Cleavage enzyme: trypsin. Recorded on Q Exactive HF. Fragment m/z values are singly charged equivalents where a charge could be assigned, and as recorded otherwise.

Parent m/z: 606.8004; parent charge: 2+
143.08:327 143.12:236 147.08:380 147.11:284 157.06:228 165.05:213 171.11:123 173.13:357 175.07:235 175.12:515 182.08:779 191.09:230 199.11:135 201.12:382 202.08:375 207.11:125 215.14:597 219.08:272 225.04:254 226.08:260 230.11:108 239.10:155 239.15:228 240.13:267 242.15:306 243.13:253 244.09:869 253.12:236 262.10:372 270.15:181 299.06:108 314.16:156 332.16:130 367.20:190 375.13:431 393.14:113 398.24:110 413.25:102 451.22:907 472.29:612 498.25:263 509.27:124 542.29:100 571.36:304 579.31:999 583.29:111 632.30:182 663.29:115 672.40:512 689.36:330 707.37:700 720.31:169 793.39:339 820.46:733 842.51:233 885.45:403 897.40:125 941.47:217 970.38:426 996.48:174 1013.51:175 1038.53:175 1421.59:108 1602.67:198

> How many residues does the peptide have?
11 residues.

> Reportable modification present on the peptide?
Modifications to report: none.

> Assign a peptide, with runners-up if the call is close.
1. SSSMLQKPTAY [99%]

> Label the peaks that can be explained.
y1 = 182.08; y2 = 253.12; y4 = 451.22; y5 = 579.31; y6 = 707.37; y7 = 820.46; y9 = 1038.53; b2 = 175.07; b3 = 262.10; b4 = 393.14; y6-H2O = 689.36; b2-H2O = 157.06; b3-H2O = 244.09; b4-H2O = 375.13; b10-H2O = 1013.51; a2 = 147.08; PTA internal = 270.15; SML internal = 332.16; KPTA internal = 398.24

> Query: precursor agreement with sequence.
We calculate m/z 606.8001, so the error is +0.5 ppm.

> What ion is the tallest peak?
That's y5 at m/z 579.31, in other words the last 5 residues (KPTAY), charge 1+.

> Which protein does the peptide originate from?
AF4/FMR2 family member 4 (Aff4, Q9ESC8), residues 241 to 251.